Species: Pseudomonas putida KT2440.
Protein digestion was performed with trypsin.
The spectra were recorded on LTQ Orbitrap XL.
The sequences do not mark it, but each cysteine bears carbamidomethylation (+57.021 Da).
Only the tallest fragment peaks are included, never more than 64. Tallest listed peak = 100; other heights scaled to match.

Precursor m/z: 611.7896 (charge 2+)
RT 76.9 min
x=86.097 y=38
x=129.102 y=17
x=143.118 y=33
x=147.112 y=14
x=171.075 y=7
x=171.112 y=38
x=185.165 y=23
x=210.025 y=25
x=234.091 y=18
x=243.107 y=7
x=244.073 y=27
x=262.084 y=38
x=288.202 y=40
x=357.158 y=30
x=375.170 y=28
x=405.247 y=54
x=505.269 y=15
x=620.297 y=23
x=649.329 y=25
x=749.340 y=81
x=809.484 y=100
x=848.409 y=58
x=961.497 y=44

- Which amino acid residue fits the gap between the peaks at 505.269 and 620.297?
  Subtraction gives 115.028, which matches the residue mass of aspartate (D) (115.027).

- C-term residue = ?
  That is arginine (R).

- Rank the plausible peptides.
  CTLVEDASATR
Reliability: secure, 99%

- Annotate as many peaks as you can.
  86.097 -> immonium L/I; 234.091 -> a2; 244.073 -> b2-H2O; 262.084 -> b2; 357.158 -> b3-H2O; 375.170 -> b3; 505.269 -> y5; 620.297 -> y6; 749.340 -> y7; 848.409 -> y8; 961.497 -> y9

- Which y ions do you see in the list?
  y5, y6, y7, y8 and y9.

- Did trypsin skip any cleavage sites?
  It has none.

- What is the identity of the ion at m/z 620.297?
  Assignment for m/z 620.297: y6, i.e. the last 6 residues (DASATR), charge 1+.